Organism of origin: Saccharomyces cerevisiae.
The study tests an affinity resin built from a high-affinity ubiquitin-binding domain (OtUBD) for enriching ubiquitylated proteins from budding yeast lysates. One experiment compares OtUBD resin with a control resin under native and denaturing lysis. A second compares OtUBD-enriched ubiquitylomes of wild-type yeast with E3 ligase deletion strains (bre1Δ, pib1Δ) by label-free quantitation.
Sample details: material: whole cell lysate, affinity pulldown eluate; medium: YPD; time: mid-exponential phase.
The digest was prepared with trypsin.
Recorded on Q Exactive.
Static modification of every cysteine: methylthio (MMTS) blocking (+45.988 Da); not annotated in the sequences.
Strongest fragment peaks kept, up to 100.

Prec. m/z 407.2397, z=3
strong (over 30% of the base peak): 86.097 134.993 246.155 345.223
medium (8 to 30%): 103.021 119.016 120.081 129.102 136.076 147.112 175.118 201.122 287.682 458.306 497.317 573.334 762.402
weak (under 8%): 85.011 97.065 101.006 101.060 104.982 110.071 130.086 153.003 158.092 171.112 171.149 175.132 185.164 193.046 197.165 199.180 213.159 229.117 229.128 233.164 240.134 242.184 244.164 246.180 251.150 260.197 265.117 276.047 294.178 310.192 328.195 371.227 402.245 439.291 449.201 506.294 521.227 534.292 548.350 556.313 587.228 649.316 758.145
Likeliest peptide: LKEYLDLVAR
Confidence: 0.98
Other candidates: none in contention
Molecular formula: C56H94N14O16; Precursor error: +0.0 ppm; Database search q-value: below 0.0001; Source protein: Nucleoporin NUP84 (NUP84, P52891); Location: 711-720; Neutral mass: 1218.697 Da; Order not shown by the fragments: L1-K2
Peaks accounted for: imm L/I 86.097, y3 345.223, y2 246.155, y1 175.118, y5 573.334, y4 458.306, imm Y 136.076, internal LD-CO 201.122, b6 762.402, y1-NH3 158.092, internal LV-CO 185.164, b4 534.292, b2 242.184, internal LV 213.159, y5-NH3 556.313, internal LD 229.117, y2-NH3 229.128, a4 506.294, internal VA 171.112, internal EYLD 521.227, b3 371.227, y3-NH3 328.195